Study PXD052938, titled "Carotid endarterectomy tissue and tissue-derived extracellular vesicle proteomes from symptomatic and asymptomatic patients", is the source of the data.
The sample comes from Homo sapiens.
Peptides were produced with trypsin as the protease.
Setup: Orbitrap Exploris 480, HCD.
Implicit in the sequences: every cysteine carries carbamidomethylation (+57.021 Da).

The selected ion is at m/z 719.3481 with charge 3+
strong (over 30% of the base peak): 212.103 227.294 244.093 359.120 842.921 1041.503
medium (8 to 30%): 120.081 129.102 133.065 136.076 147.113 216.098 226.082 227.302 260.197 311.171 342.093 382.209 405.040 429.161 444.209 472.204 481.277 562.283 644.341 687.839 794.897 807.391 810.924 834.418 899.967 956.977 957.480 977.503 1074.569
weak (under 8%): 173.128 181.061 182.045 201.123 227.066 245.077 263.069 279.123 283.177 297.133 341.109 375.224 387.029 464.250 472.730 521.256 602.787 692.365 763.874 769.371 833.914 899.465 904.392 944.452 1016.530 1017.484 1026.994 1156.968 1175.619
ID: NEDIPNVAVYPHN(deam)GM(ox)IDLK 99%
Chemical formula: C94H146N24O32S | Bonds covered: 12 of 18 | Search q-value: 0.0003 | Species: Homo sapiens | Order not fixed by the main ion series: N1-E2, P5-V7, A8-V9, G14-I16
Identified fragments: 147.113: y1+, 260.197: y2+, 375.224: y3+, 692.365: y6+, 807.391: y7+, 944.452: y8+, 472.730: y8++, 1041.503: y9+, 521.256: y9++, 602.787: y10++, 687.839: y12++, 842.921: y15++, 899.465: y16++, 956.977: y17++, 244.093: b2+, 359.120: b3+, 472.204: b4+, 129.102: y1-H2O+, 977.503: y9-CH4SO+, 810.924: y15-CH4SO++, 833.914: y15-H2O++, 226.082: b2-H2O+, 227.066: b2-NH3+, 341.109: b3-H2O+, 342.093: b3-NH3+, 216.098: a2+, 444.209: a4+, 212.103: int(PN), 245.077: int(ED), 311.171: int(PNV), 382.209: int(PNVA), 481.277: int(PNVAV), 644.341: int(PNVAVY), 136.076: imm(Y), 834.418: y15-H2O++ M+1, 899.967: y16++ M+1, 957.480: y17++ M+1